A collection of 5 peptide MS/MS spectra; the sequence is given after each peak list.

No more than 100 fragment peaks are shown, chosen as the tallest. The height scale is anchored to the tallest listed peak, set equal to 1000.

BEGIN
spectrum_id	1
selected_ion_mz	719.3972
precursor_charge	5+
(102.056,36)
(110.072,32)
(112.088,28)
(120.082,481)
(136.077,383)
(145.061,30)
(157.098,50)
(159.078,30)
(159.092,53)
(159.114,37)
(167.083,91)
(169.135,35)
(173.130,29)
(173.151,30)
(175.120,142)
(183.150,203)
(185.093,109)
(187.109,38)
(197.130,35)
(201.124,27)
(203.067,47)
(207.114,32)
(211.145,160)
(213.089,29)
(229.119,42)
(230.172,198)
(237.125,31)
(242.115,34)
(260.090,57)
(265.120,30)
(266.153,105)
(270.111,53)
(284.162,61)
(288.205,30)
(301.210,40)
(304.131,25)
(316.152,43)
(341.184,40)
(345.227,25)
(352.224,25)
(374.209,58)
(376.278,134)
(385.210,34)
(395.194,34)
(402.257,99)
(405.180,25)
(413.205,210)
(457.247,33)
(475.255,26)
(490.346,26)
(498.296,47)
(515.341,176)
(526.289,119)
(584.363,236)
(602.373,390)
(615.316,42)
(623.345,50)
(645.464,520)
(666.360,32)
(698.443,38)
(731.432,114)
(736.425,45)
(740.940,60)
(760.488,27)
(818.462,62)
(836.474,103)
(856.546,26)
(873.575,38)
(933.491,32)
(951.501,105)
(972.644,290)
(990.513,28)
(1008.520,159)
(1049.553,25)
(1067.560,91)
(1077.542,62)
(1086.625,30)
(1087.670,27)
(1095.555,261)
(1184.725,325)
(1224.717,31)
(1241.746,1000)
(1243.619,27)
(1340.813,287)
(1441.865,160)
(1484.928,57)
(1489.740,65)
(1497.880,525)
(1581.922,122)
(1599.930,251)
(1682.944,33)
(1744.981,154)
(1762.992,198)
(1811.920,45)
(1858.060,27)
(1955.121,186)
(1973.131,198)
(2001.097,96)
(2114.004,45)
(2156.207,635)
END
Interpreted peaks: 376.278 = y1+ +K(+229.16); 645.464 = y3+ +IR; 760.488 = y4+ +D; 873.575 = y5+ +I; 972.644 = y6+ +V; 1087.670 = y7+ +D; 1184.725 = y8+ +P; 1241.746 = y9+ +G; 1340.813 = y10+ +V; 1441.865 = y11+ +T; 1599.930 = y13+ +TG; 1762.992 = y14+ +Y; 1973.131 = y16+ +PI; 301.210 = b1+ +(+229.16)-A; 402.257 = b2+ +T; 515.341 = b3+ +L; 602.373 = b4+ +S; 836.474 = b6+ +FS; 951.501 = b7+ +D; 1008.520 = b8+ +G; 1095.555 = b9+ +S; 856.546 = y5-NH3+; 1224.717 = y9-NH3+; 740.940 = y12-H2O++; 1581.922 = y13-H2O+; 1744.981 = y14-H2O+; 1858.060 = y15-H2O+; 1955.121 = y16-H2O+; 584.363 = b4-H2O+; 731.432 = b5-H2O+; 818.462 = b6-H2O+; 933.491 = b7-H2O+; 990.513 = b8-H2O+; 1077.542 = b9-H2O+; 1489.740 = b13-H2O+; 1067.560 = a9+; 145.061 = GS internal; 157.098 = VG internal; 159.078 = TG internal; 159.114 = SV-CO internal; 167.083 = SP-H2O internal; 173.130 = LS-CO internal; 183.150 = LP-CO internal; 185.093 = SP internal; 187.109 = SV internal; 201.124 = LS internal; 203.067 = SD internal; 211.145 = LP internal; 213.089 = PD internal; 229.119 = VE internal; 237.125 = YT-CO internal; 242.115 = GSP internal; 260.090 = SDG internal; 265.120 = YT internal; 266.153 = PSV-H2O internal; 270.111 = GPD internal; 284.162 = PSV internal; 316.152 = SVE internal; 374.209 = PIY internal; 413.205 = PSVE internal; 475.255 = PIYT internal; 526.289 = PSVEL internal; 623.345 = PSVELP internal; 102.056 = immonium E; 112.088 = immonium R-NH3; 120.082 = immonium F; 136.077 = immonium Y; 230.172 = intact tag
Leading candidate: (+229.16)-ATLSFSDGSPSVELPIYTGTVGPDVIDIRK(+229.16)
ID confidence: 0.99
Precursor mass error: +1.5 ppm
Order taken from the database: F5-S6, P10-L14, P15-I16, T18-G19, I28-R29

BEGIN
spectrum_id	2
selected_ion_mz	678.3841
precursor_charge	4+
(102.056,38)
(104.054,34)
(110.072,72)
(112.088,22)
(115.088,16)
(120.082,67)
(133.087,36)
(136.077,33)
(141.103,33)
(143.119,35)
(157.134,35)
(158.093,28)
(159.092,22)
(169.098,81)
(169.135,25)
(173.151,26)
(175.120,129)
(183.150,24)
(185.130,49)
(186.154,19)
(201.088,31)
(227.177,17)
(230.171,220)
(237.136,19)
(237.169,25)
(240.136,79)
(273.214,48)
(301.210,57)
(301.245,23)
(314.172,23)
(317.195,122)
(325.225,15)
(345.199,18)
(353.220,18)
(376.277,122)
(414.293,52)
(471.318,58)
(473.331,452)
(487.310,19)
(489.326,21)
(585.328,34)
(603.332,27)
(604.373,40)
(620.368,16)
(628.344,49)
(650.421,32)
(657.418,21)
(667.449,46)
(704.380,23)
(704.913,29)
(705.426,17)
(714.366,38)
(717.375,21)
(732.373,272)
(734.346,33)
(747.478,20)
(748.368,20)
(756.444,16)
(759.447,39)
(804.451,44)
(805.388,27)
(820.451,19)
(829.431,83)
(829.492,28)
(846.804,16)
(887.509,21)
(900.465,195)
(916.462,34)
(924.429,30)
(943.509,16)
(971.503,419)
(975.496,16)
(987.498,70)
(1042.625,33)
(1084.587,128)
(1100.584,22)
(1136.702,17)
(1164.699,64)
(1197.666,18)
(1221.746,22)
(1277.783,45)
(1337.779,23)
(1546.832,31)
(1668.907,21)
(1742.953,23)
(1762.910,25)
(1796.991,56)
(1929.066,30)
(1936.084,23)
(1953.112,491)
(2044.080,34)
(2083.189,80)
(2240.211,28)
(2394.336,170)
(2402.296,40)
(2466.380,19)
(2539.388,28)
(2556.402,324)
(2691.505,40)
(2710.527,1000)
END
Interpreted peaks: 175.120 = y1+ +R; 317.195 = y3+ +AA; 628.344 = y6+ +PVD; 1042.625 = y8+ +GK(+229.16); 717.375 = y11++ +MME; 1546.832 = y12+ +L; 1762.910 = y14+ +SE; 2044.080 = y17+ +PLA; 603.332 = y20++++ +LPR; 301.210 = b1+ +(+229.16)-A; 414.293 = b2+ +L; 667.449 = b4+ +PR; 1164.699 = b9+; 1277.783 = b10+ +L; 704.913 = b11++ +M; 1668.907 = b13+ +ME; 2083.189 = b15+ +GK(+229.16); 2394.336 = b18+ +PVD; 1197.666 = b18++; 158.093 = y1-NH3+; 829.431 = y13-H2O++; 650.421 = b4-NH3+; 325.225 = b4-H2O++; 747.478 = b5-NH3+; 273.214 = a1+; 1136.702 = a9+; 2710.527 = prec+; 102.056 = immonium E; 104.054 = immonium M; 112.088 = immonium R-NH3; 230.171 = intact tag
Leading candidate: (+229.16)-ALPRPLASELMMEGK(+229.16)PVDAAR
ID confidence: 0.99
Precursor mass error: -0.1 ppm
Order taken from the database: P3-R4, P5-A7, S8-E9, M12-E13, G14-K15, P16-D18

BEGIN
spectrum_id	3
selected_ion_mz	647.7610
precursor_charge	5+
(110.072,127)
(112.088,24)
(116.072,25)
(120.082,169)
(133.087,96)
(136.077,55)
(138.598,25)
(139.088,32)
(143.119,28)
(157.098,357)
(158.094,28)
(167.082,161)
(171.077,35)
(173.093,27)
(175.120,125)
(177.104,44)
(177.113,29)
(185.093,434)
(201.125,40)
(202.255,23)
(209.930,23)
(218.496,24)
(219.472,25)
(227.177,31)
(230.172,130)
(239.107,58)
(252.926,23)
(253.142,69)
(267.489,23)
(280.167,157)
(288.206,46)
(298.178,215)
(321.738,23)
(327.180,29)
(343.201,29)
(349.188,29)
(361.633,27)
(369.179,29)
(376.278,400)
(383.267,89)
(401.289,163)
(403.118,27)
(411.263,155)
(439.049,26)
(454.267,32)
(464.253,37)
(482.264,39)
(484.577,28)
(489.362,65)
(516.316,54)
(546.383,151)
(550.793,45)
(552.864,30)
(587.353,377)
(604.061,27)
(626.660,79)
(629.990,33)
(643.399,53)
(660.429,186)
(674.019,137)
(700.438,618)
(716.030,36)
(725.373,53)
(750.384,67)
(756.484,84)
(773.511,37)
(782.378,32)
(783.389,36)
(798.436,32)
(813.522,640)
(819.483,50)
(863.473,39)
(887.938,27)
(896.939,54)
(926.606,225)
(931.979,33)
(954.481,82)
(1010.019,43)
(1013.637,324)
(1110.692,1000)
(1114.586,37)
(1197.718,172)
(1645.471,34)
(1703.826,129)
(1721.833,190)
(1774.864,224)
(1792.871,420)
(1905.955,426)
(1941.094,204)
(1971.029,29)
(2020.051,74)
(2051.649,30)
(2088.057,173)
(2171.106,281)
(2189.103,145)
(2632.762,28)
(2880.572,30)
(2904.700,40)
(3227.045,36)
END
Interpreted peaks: 376.278 = y1+ +K(+229.16); 489.362 = y2+ +L; 546.383 = y3+ +G; 660.429 = y4+ +N; 773.511 = y5+ +L; 782.378 = b11++; 1721.833 = b13+ +GT; 1792.871 = b14+ +A; 896.939 = b14++; 1905.955 = b15+ +I; 1010.019 = b16++ +I; 643.399 = y4-NH3+; 756.484 = y5-NH3+; 1703.826 = b13-H2O+; 1774.864 = b14-H2O+; 887.938 = b14-H2O++; 2088.057 = b17-H2O+; 2189.103 = b18-H2O+; 343.201 = GTAI internal; 110.072 = immonium H; 120.082 = immonium F; 230.172 = intact tag
Leading candidate: (+229.16)-MNIPVFHDDQHGTAIISTAALLNGLK(+229.16)
ID confidence: 0.90
Precursor mass error: +1.5 ppm
Order taken from the database: M1-H11, G12-T13, S17-L21

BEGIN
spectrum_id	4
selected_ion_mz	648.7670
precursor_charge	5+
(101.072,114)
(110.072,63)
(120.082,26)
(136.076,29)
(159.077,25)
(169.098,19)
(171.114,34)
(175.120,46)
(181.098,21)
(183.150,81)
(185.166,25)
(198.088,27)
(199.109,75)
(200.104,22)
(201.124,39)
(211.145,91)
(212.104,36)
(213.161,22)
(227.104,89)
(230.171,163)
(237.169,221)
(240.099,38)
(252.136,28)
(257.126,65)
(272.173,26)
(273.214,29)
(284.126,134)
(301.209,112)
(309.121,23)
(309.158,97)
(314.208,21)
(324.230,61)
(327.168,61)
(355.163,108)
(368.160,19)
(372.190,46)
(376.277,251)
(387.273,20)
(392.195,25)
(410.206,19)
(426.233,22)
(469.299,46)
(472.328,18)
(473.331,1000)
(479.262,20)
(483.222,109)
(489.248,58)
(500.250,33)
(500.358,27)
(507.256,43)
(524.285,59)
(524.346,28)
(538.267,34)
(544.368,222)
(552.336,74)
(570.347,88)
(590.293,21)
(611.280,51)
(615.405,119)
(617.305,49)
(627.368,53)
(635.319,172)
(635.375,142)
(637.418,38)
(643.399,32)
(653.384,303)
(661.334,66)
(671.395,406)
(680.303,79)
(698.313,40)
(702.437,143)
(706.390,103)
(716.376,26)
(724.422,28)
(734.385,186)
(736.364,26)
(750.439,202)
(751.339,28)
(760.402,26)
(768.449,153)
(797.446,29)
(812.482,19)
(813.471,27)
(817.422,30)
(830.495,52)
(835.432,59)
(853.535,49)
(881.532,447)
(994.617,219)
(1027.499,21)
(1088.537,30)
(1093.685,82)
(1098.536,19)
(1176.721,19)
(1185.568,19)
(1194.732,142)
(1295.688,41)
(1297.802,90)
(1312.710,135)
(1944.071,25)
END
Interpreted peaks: 376.277 = y1+ +K(+229.16); 473.331 = y2+ +P; 237.169 = y2++; 544.368 = y3+ +A; 615.405 = y4+ +A; 702.437 = y5+ +S; 830.495 = y6+ +Q; 1312.710 = y11+; 706.390 = y12++ +V; 301.209 = b1+ +(+229.16)-A; 469.299 = b3+ +PA; 570.347 = b4+ +T; 671.395 = b5+ +T; 768.449 = b6+ +P; 881.532 = b7+ +L; 994.617 = b8+ +L; 1093.685 = b9+ +V; 1194.732 = b10+ +T; 812.482 = y6-H2O+; 813.471 = y6-NH3+; 1295.688 = y11-NH3+; 552.336 = b4-H2O+; 653.384 = b5-H2O+; 750.439 = b6-H2O+; 1176.721 = b10-H2O+; 273.214 = a1+; 643.399 = a5+; 853.535 = a7+; 159.077 = SA internal; 169.098 = PA internal; 171.114 = TP-CO internal; 181.098 = TP-H2O internal; 183.150 = PL-CO internal; 185.166 = LV-CO internal; 199.109 = TP internal; 200.104 = AQ internal; 201.124 = VT internal; 211.145 = PL internal; 212.104 = PGG internal; 213.161 = LV internal; 227.104 = PE internal; 252.136 = PPG internal; 257.126 = QQ internal; 284.126 = PEG internal; 309.158 = PPGG internal; 314.208 = LVT internal; 324.230 = PLL internal; 327.168 = PTQ internal; 355.163 = PEGA internal; 410.206 = PGGPT internal; 426.233 = PTQV internal; 483.222 = PEGAQ internal; 507.256 = PPGGPT internal; 524.346 = PLLVT internal; 538.267 = PGGPTQ internal; 611.280 = PEGAQQ internal; 101.072 = immonium Q; 230.171 = intact tag
Leading candidate: (+229.16)-APATTPLLVTPPGGPTQVPEGAQQSAAPK(+229.16)
ID confidence: 0.99
Precursor mass error: +0.6 ppm
Order taken from the database: P2-A3, P11-Q17, P19-Q23

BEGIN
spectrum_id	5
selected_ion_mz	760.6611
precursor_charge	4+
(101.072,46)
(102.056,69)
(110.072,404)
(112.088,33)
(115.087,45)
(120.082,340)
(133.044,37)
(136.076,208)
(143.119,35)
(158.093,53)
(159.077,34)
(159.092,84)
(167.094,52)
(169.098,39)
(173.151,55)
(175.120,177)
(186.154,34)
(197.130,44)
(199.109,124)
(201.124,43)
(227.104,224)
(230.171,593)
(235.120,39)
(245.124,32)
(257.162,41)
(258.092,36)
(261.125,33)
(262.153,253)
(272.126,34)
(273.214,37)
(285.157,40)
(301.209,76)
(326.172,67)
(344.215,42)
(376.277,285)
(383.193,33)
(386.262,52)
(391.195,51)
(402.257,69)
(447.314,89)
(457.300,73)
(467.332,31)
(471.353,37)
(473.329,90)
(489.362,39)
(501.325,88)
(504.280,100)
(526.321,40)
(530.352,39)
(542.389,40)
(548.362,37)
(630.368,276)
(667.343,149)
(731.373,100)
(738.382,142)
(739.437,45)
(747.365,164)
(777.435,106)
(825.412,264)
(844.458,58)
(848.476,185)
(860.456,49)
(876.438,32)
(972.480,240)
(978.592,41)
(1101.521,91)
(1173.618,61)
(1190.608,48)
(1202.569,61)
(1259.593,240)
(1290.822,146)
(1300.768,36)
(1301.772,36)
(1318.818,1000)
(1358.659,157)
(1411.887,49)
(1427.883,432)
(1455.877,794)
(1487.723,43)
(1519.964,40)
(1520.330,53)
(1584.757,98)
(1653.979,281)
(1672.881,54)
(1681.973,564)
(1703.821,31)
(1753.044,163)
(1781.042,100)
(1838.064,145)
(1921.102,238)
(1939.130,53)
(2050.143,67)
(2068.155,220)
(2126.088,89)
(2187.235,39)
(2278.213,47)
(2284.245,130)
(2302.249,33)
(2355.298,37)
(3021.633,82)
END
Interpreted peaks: 175.120 = y1+ +R; 262.153 = y2+ +S; 391.195 = y3+ +E; 504.280 = y4+ +L; 667.343 = y5+ +Y; 738.382 = y6+ +A; 825.412 = y7+ +S; 972.480 = y8+ +F; 1101.521 = y9+ +E; 1202.569 = y10+ +T; 1259.593 = y11+ +G; 1358.659 = y12+ +V; 1584.757 = y14+ +PE; 301.209 = b1+ +(+229.16)-A; 402.257 = b2+ +T; 501.325 = b3+ +V; 630.368 = b4+ +E; 777.435 = b5+ +F; 848.476 = b6+ +A; 1318.818 = b8+ +LK(+229.16); 1455.877 = b9+ +H; 1681.973 = b11+ +PE; 1781.042 = b12+ +V; 1838.064 = b13+ +G; 2068.155 = b15+ +TE; 2302.249 = b17+ +FS; 158.093 = y1-NH3+; 245.124 = y2-NH3+; 1703.821 = y15-H2O+; 1921.102 = b14-H2O+; 2050.143 = b15-H2O+; 2284.245 = b17-H2O+; 2355.298 = b18-H2O+; 273.214 = a1+; 473.329 = a3+; 1290.822 = a8+; 1427.883 = a9+; 1653.979 = a11+; 1753.044 = a12+; 159.077 = GT internal; 199.109 = PE-CO internal; 201.124 = TV internal; 227.104 = PE internal; 235.120 = HP internal; 326.172 = PEV internal; 383.193 = PEVG internal; 471.353 = LK(+229.16) internal; 542.389 = ALK(+229.16) internal; 102.056 = immonium E; 110.072 = immonium H; 112.088 = immonium R-NH3; 120.082 = immonium F; 136.076 = immonium Y; 230.171 = intact tag
Leading candidate: (+229.16)-ATVEFALK(+229.16)HPEVGTEFSAYLESR
ID confidence: 0.99
Precursor mass error: +1.1 ppm
Order taken from the database: L7-K8, P10-E11

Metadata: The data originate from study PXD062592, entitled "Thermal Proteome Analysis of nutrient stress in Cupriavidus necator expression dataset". Source species: Cupriavidus necator H16. The proteins were cleaved with trypsin. The instrument was Q Exactive. Processing: isotope clusters collapsed and converted to charge 1; other peaks left as measured.